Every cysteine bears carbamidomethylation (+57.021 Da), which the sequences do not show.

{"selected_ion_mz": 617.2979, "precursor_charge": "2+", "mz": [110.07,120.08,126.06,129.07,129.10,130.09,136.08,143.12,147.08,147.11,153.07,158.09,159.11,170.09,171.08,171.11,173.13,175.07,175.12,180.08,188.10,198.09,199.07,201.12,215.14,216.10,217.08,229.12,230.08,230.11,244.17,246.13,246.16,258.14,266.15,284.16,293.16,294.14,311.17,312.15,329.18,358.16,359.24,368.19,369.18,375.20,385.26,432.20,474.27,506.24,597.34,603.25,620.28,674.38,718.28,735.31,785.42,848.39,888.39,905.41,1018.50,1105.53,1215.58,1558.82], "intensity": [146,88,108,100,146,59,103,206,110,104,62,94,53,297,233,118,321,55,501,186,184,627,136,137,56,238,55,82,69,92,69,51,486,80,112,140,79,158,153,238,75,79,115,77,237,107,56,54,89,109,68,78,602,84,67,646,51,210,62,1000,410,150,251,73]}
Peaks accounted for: y1 175.12, y2 246.16, y3 375.20, y4 506.24, y5 620.28, y6 735.31, y7 848.39, y8 905.41, y9 1018.50, y10 1105.53, b2 216.10, b3 329.18, y1-NH3 158.09, y5-NH3 603.25, y6-NH3 718.28, y8-NH3 888.39, b2-H2O 198.09, b2-NH3 199.07, b3-H2O 311.17, b3-NH3 312.15, b4-H2O 368.19, b4-NH3 369.18, a2 188.10, internal-IG-CO 143.12, internal-IG 171.11, internal-SI-CO 173.13, internal-SI 201.12, internal-LD 229.12, internal-DN 230.08, internal-SIG 258.14
Leading candidate: QSIGLDNMEAR
Chance of being right: 99%
Calculated mass: 1232.5819 Da | Mass error: -0.6 ppm | Observed mass: 1232.581 Da

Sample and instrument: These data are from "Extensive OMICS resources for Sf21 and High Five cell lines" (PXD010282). Species listed for the study: Spodoptera frugiperda and Trichoplusia ni. Proteolysis: trypsin. These are deconvoluted peaks, so an ion of higher charge, the precursor included, can appear at its 1+ m/z.